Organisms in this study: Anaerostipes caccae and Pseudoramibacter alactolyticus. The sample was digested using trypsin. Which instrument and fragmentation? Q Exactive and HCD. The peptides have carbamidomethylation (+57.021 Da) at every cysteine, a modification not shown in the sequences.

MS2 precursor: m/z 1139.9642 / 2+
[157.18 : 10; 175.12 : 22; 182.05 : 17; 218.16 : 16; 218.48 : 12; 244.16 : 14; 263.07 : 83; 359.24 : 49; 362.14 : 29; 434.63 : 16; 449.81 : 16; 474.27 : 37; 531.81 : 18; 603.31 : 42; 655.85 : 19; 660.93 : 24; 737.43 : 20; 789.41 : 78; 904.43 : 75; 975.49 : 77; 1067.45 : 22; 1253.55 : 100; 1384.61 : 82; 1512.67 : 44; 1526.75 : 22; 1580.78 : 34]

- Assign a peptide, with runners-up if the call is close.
  DM[Oxidation]VEEM[Oxidation]QMDYADSVEDAIR
Assignment confidence: near certain

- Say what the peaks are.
  175.12 -> y1; 263.07 -> b2; 359.24 -> y3; 362.14 -> b3; 474.27 -> y4; 603.31 -> y5; 789.41 -> y7; 904.43 -> y8; 975.49 -> y9; 1253.55 -> y11; 1384.61 -> y12; 1512.67 -> y13

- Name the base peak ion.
  m/z 1253.55 is labelled y11, which refers to the last 11 residues (DYADSVEDAIR), charge 1+.

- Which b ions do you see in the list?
  b2 and b3.

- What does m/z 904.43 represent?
  m/z 904.43, ion y8, the last 8 residues (DSVEDAIR), charge 1+.

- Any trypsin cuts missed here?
  None.